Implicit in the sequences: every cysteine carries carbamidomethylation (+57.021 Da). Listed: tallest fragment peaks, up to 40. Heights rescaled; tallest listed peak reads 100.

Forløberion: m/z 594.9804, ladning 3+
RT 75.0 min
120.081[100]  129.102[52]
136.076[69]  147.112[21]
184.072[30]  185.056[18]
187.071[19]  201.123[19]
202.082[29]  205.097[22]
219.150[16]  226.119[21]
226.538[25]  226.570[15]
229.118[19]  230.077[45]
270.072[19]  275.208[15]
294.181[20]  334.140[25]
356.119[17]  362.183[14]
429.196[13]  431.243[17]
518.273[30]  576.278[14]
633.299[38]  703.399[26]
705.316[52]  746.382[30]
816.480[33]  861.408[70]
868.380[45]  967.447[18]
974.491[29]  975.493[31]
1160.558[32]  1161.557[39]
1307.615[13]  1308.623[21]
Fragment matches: y1-H2O at 129.102, imm. Y at 136.076, y1 at 147.112, y2 at 275.208, b3 at 362.183, internal IEDA at 429.196, b5 at 576.278, y6 at 703.399, b6 at 705.316, y7 at 816.480, b7 at 868.380, b8 at 967.447
Leading candidate: (-17.03)-QLHVDEYVIEDAIKK 99%
Modified residues: cyclisation to pyroglutamate on the N-terminus | Precursor error: -0.3 ppm | Intensity explained: 31% | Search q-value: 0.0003 | Protein match: Regulatory protein RecX (Ferpe_1648, H9UDW3) | Position in protein: 126-140 | Order taken from the database: Q1-H3, V4-D5, E10-I13
Probable co-eluting peptide: NDGSVFGEIDIDSHFK [z=3] - b2 at 230.077, y2 at 294.181, y4 at 518.273, y5 at 633.299, y6 at 746.382, y7 at 861.408, y8 at 974.491, y10 at 1160.558, y11 at 1307.615

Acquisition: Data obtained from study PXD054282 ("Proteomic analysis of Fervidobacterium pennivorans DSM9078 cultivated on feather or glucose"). Organism: Fervidobacterium pennivorans DSM 9078. Conditions of this sample: strain: DSM 9078; genome: CP003260. Peptides were generated by digestion with trypsin. Data were collected on Orbitrap Exploris 480.